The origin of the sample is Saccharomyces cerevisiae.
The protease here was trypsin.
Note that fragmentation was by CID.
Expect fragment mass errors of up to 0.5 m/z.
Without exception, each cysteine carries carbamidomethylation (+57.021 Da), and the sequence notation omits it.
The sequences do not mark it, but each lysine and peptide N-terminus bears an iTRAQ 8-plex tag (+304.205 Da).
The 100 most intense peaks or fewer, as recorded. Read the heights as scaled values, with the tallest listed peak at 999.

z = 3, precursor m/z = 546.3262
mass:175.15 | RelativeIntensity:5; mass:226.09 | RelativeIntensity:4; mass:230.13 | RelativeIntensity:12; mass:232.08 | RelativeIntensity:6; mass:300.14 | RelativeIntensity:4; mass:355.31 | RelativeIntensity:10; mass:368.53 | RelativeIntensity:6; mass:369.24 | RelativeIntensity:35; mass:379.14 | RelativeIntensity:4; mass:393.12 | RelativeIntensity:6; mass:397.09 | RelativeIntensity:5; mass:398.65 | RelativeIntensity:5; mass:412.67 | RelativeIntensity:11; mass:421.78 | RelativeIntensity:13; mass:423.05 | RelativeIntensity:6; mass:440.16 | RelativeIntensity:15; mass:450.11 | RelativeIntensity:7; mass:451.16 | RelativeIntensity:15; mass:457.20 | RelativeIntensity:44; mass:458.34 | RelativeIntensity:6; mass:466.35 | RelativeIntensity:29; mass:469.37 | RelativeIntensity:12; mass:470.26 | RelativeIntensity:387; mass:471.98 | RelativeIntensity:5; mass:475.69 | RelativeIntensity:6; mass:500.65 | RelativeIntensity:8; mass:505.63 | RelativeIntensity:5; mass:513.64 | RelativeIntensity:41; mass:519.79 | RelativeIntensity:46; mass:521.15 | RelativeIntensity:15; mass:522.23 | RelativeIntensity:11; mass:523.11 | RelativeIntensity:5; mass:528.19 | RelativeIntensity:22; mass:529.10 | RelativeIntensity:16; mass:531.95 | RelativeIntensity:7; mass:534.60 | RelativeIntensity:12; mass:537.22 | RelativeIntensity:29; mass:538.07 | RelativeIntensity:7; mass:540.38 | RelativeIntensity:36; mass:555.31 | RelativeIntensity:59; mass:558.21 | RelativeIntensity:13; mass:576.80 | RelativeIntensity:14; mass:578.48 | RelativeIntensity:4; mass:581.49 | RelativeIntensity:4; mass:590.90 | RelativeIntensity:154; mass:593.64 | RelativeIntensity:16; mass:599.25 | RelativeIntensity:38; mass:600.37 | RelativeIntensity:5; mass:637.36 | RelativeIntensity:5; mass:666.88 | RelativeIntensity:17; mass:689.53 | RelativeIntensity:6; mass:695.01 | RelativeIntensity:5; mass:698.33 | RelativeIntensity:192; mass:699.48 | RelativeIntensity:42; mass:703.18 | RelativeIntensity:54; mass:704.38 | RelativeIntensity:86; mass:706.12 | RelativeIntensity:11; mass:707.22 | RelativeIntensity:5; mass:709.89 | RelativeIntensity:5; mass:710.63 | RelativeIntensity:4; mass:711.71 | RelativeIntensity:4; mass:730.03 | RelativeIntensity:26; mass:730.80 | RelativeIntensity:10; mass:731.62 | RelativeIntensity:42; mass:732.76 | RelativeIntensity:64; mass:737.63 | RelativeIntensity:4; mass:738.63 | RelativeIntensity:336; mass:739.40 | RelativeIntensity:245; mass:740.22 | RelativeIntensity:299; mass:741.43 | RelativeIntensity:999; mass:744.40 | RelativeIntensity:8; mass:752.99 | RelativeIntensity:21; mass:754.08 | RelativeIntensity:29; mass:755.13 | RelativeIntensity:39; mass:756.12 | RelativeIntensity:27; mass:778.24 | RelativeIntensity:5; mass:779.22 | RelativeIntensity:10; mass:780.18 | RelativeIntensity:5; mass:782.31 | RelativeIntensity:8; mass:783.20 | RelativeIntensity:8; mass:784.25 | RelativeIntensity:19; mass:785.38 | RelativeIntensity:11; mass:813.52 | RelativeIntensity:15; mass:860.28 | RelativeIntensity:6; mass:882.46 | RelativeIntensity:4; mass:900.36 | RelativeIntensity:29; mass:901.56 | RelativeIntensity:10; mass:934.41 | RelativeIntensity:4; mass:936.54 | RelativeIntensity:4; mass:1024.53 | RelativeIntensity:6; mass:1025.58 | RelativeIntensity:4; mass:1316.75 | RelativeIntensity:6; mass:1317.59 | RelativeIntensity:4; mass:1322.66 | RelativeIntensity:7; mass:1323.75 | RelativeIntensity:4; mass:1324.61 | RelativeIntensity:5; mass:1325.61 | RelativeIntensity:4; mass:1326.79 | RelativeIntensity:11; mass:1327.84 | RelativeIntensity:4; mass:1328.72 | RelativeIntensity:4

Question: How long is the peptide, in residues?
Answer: 10 residues long.

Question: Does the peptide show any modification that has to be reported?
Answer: Negative.

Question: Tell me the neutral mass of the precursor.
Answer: That works out to 1635.957 Da: (m/z − 1.00728) × 3.

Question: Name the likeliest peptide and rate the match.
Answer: {"KSDVAAPQGR": "99%"}

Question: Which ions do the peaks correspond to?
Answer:
457.20,y(4)
528.19,y(5)
599.25,y(6)
698.33,y(7)
900.36,y(9)
369.24,b(1)++
470.26,b(3)++
519.79,b(4)++
555.31,b(5)++
590.90,b(6)++
703.18,b(8)++
540.38,p-H2O+++
458.34,y(4) 13C
600.37,y(6) 13C
699.48,y(7) 13C

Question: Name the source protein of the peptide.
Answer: Dihydrolipoyllysine-residue acetyltransferase component of pyruvate dehydrogenase complex, mitochondrial (LAT1, P12695), residues 164 to 173.

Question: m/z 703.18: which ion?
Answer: The ion at m/z 703.18 is b(8)++, corresponding to the first 8 residues (KSDVAAPQ), charge 2+.

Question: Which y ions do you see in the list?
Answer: y4, y5, y6, y7 and y9.